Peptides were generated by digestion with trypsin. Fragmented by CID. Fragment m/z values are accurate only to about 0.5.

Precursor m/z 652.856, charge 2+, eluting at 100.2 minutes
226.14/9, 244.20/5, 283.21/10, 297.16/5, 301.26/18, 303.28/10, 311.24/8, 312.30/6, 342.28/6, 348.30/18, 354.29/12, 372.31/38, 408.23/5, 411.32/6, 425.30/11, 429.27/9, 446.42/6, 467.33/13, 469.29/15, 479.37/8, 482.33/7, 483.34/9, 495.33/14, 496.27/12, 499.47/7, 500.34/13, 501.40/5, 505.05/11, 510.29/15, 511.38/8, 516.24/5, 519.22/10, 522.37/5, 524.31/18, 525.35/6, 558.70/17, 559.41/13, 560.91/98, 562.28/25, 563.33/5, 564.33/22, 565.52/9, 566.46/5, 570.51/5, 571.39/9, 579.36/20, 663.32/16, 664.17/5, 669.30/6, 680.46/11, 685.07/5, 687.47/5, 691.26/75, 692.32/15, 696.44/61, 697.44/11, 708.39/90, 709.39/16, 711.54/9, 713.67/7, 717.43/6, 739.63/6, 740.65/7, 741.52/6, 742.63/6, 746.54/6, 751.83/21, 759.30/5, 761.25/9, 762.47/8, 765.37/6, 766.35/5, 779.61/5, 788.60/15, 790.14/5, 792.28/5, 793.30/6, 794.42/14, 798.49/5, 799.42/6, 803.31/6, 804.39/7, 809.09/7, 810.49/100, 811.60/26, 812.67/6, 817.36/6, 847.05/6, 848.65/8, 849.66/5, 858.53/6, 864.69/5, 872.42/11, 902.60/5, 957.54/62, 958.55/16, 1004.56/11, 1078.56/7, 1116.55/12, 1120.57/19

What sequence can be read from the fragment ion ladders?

In neutral form, the 2+ precursor at m/z 652.856 has a mass of 1303.697 Da.

y fragments, read from the C-terminus, starting with one water and one proton (19.018):
y2 244.20: +225.18 = a gap that may be K/Q + P (this step gives no order)
y3 301.26: +57.06 = G
y4 372.31: +71.05 = A
y5 500.34: +128.03 = K/Q
y7 696.44: +196.10 = a gap that may be P + V (this step gives no order)
y8 810.49: +114.05 = N
y9 957.54: +147.05 = F
y10 1120.57: +163.03 = Y
Taking the last y ion from MH+ leaves 184.13 = a gap that may be A + L/I, or P + S (this step gives no order)

b ladder, starting at 1.007 for a proton, read from the N-terminus:
b? 348.30: +347.29 = an unresolved gap
b? 495.33: +147.03 = F
b? 708.39: +213.06 = a gap that may be G + R, or N + V (this step gives no order)
b? 1004.56: +296.17 = an unresolved gap
From the last b ion up to MH+ less water: 282.13 = an unresolved gap

Across the two ladders, b 708.39 to the complement of y 696.44: 99.12 = V
Across the two ladders, b 708.39 to the complement of y 500.34: 96.98 = P

These steps get as far as [184.13 Da]YFNVP(K/Q)AG[225.18 Da], leaving the gaps open.

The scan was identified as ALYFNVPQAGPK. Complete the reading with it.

- AL: calculated 184.121, observed 184.13
- PK: calculated 225.148, observed 225.18
The peptide's calculated mass is 1303.692 Da.

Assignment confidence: 0.99
Peak annotations: 226.14: y2-H2O | 244.20: y2 | 283.21: y3-H2O | 301.26: y3 | 348.30: b3 | 354.29: y4-H2O | 372.31: y4 | 467.33: a4 | 482.33: y5-H2O | 495.33: b4 | 500.34: y5 | 501.40: y5 13C | 560.91: y10(2+) | 579.36: y6-H2O | 680.46: a6 | 696.44: y7 | 697.44: y7 13C | 708.39: b6 | 709.39: b6 13C | 810.49: y8 | 811.60: y8 13C | 957.54: y9 | 958.55: y9 13C | 1004.56: b9 | 1120.57: y10